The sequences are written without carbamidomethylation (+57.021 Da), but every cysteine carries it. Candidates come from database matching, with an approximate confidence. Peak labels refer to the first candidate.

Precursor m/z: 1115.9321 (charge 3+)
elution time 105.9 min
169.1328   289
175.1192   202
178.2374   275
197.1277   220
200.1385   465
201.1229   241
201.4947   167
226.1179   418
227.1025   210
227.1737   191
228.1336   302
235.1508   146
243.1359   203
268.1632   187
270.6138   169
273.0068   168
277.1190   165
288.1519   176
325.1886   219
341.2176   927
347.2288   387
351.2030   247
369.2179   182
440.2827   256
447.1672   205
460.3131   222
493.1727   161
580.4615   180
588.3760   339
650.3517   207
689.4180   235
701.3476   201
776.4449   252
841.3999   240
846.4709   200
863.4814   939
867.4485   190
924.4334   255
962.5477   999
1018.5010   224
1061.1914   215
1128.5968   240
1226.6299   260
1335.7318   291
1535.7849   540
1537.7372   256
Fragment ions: 347.2288: y3 +SLK; 460.3131: y4 +L; 588.3760: y6 +GA; 689.4180: y7 +T; 776.4449: y8 +S; 863.4814: y9 +S; 962.5477: y10 +V; 1535.7849: y15; 228.1336: b2 +NI; 341.2176: b3 +L; 440.2827: b4 +V; 867.4485: b9-H2O; 200.1385: a2; 201.1229: VT internal; 227.1737: IL internal; 268.1632: PGI internal
Possible peptides: {"NILVATGSEVTPFPGITIDEDTIVSSTGALSLK": "90%"}
Formula: C148H245N35O52 | Theoretical neutral mass: 3344.7603 Da | Precursor mass error: +4.2 ppm | Intensity explained: 50% | Bond coverage: 11 of 32 | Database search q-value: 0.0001 | Taxon: Mus musculus | Observed mass: 3344.774 Da

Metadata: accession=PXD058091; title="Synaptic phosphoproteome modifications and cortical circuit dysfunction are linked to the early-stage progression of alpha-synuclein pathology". Sampled organism(s): Mus musculus. Conditions of this sample: strain: C57; material: sensorimotor cortex homogenate; treatment: alpha-synuclein preformed fibrils; time: 3 months post-injection; extract: phosphopeptide enrichment (PolyMAC). Digestion was done with trypsin. The instrument was Orbitrap Fusion Lumos, and the fragmentation method was HCD.